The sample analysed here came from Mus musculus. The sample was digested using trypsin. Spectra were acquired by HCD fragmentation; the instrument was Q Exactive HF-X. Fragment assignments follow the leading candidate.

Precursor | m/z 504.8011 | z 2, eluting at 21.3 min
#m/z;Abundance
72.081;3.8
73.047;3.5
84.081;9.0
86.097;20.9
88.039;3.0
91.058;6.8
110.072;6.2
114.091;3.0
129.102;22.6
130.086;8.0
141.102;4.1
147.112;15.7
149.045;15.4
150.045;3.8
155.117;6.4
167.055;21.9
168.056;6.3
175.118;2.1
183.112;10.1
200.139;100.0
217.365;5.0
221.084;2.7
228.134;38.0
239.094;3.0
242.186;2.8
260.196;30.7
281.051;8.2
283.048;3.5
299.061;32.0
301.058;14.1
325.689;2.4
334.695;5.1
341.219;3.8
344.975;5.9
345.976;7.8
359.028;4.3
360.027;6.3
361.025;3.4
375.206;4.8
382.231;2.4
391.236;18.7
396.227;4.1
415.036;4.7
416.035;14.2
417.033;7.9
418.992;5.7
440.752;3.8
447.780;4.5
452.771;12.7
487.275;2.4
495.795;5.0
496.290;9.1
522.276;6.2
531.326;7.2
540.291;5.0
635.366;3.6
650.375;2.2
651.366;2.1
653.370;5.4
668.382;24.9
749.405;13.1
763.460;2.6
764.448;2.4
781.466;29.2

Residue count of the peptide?
A total of 8 residues.

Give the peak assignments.
147.112,y1
260.196,y2
531.326,y4
668.382,y5
334.695,y5 2+
781.466,y6
391.236,y6 2+
447.780,y7 2+
228.134,b2
341.219,b3
749.405,b6
375.206,b6 2+
129.102,y1-H2O
130.086,y1-NH3
242.186,y2-H2O
650.375,y5-H2O
325.689,y5-H2O 2+
763.460,y6-H2O
382.231,y6-H2O 2+
200.139,a2
495.795,parent-H2O 2+
496.290,parent-NH3 2+
522.276,int. IHRD
84.081,imm K-NH3
86.097,imm L/I
88.039,imm D
110.072,imm H

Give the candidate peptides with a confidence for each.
{"NIIHRDLK": 0.99}

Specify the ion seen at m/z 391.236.
Identity of m/z 391.236: y6 2+ - the last 6 residues (IHRDLK), charge 2+.